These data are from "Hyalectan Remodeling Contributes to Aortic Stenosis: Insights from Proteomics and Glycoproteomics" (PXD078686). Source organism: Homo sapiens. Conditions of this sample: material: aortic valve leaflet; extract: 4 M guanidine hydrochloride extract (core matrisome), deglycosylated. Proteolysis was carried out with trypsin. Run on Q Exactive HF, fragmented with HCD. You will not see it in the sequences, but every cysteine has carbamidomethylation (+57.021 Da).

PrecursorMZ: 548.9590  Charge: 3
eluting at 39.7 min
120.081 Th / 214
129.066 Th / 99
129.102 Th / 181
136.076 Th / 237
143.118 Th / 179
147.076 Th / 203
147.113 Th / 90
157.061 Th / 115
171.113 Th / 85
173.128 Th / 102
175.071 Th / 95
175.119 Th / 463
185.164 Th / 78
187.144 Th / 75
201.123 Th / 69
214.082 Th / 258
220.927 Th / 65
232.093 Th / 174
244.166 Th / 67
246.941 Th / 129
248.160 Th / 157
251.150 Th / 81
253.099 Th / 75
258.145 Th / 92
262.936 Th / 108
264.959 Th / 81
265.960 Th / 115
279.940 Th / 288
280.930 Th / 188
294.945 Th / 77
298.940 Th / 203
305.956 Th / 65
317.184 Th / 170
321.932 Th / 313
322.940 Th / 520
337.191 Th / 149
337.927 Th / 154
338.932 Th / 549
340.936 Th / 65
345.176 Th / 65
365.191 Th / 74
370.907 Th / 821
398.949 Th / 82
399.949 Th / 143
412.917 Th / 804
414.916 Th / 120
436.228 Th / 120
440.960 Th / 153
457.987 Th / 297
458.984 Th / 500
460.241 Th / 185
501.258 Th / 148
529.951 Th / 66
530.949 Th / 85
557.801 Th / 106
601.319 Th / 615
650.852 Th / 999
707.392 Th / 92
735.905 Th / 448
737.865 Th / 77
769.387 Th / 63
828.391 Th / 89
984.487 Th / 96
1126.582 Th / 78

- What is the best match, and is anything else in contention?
  SSGIVSLGVGDRNIDR
Conf.: very high
Lower-ranked matches: -

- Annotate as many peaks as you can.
  y12++ 650.85, y11++ 601.32, y1 175.12, y14++ 735.91, b3-H2O 214.08, a2 147.08, b3 232.09, a4 317.18, y5++ 337.19, y9++ 501.26, b2-H2O 157.06, y10++ 557.80, y9-NH3 984.49, b2 175.07, internal SGI 258.15, y13++ 707.39, y7-NH3 828.39, b4 345.18

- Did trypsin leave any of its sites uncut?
  1 missed: after R12.

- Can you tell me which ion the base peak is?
  Ion y12++ is the peak at m/z 650.852: the last 12 residues (VSLGVGDRNIDR), charge 2+.

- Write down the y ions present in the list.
  y1, y5, y9, y10, y11, y12, y13 and y14.